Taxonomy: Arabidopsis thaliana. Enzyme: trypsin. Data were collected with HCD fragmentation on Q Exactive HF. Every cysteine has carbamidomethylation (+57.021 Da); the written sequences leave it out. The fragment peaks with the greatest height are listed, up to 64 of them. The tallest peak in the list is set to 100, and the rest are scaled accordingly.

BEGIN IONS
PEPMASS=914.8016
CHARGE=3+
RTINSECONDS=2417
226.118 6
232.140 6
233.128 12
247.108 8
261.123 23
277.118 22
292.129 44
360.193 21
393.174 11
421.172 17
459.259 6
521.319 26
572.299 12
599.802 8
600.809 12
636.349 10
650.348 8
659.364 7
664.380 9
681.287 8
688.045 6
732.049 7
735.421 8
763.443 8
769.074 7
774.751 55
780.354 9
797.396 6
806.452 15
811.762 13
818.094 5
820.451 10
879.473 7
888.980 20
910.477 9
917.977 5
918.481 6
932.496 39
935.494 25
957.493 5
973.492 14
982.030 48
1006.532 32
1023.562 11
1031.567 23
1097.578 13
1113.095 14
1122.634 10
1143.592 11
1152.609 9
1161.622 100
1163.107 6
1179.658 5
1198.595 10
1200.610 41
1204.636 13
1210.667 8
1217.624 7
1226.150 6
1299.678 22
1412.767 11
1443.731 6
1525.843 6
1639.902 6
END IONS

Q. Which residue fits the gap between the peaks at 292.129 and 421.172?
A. The spacing comes out at 129.043. That corresponds to glutamate (E), residue mass 129.043.

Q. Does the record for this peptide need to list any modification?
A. No modification to report.

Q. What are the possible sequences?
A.
- SGFEPYVVSHNLLVGHAEAVDAFRK (prob. 90%)

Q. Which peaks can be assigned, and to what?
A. 233.128 (internal-PY-CO); 261.123 (internal-PY); 277.118 (internal-FE); 292.129 (b3+); 360.193 (internal-PYV); 393.174 (a4+); 421.172 (b4+); 459.259 (internal-PYVV); 521.319 (y4+); 572.299 (y10++); 600.809 (y11++); 636.349 (y5+); 650.348 (y12++); 681.287 (b6+); 735.421 (y6+); 780.354 (b7+); 806.452 (y7+); 820.451 (y15++); 888.980 (y16++); 932.496 (y17++); 935.494 (y8+); 982.030 (y18++); 1006.532 (y9+); 1031.567 (y19++); 1113.095 (y20++); 1143.592 (y10+); 1152.609 (y21-H2O++); 1161.622 (y21++); 1200.610 (y11+); 1217.624 (y22-NH3++); 1226.150 (y22++); 1299.678 (y12+); 1412.767 (y13+); 1443.731 (b13+); 1525.843 (y14+); 1639.902 (y15+)

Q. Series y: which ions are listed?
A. y4, y5, y6, y7, y8, y9, y10, y11, y12, y13, y14, y15, y16, y17, y18, y19, y20, y21 and y22.

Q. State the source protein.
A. Beta-glucosidase 19 (BGLU19, Q9LIF9), residues 236 to 260; the same sequence is also encoded elsewhere (other genes: 2).

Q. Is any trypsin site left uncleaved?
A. 1 in total, after R24.

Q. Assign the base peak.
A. m/z 1161.622 is due to y21++, that is, the last 21 residues (PYVVSHNLLVGHAEAVDAFRK), charge 2+.